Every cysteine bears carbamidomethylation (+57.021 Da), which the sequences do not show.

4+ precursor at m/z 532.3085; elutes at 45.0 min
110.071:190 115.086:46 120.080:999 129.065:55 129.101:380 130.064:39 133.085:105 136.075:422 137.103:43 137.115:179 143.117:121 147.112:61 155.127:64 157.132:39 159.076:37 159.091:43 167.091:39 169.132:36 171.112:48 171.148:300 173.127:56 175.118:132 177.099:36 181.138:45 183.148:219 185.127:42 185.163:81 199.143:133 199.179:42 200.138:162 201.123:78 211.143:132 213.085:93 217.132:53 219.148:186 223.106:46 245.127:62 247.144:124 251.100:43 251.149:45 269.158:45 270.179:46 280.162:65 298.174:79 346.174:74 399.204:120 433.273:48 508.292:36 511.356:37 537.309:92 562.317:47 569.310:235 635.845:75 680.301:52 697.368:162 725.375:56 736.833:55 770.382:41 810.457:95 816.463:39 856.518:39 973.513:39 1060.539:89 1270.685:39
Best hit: VVAKLPFTPLSYIQGLSHR (near certain, 99%)
Formula: C100H160N26O25
Theoretical neutral mass: 2125.2048 Da
Precursor mass error: +0.0 ppm
Share of listed intensity explained: 65%
Bond coverage: 11 of 18
Protein match: Calcium load-activated calcium channel (TMCO1, Q9UM00)
Protein positions: 164-182
Species: Homo sapiens
Measured neutral mass: 2125.205 Da
Residues the ladder does not order: K4-L5, P6-T8, P9-L10, G15-L16, S17-H18
Annotation:
| m/z | ion |
|---|---|
| 110.071 | imm(H) |
| 120.080 | imm(F) |
| 136.075 | imm(Y) |
| 143.117 | internal-VA-CO |
| 171.112 | internal-VA |
| 171.148 | a2 |
| 173.127 | internal-LS-CO |
| 175.118 | y1 |
| 183.148 | internal-LP-CO |
| 199.143 | b2 |
| 200.138 | internal-AK |
| 201.123 | internal-LS |
| 211.143 | internal-LP |
| 217.132 | internal-PF-CO |
| 223.106 | internal-SY-CO |
| 245.127 | internal-PF |
| 251.100 | internal-SY |
| 270.179 | b3 |
| 280.162 | internal-PLS-H2O |
| 298.174 | internal-PLS |
| 346.174 | internal-PFT |
| 399.204 | y3 |
| 511.356 | b5 |
| 569.310 | y5 |
| 635.845 | y11(2+) |
| 697.368 | y6 |
| 810.457 | y7 |
| 856.518 | b8 |
| 973.513 | y8 |
| 1060.539 | y9 |
| 1270.685 | y11 |

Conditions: Biological source: Homo sapiens. Recorded for this sample: material: primary proximal tubular epithelial cells; method: SILAC spike-in (heavy reference), Q Exactive. Frag. method: HCD.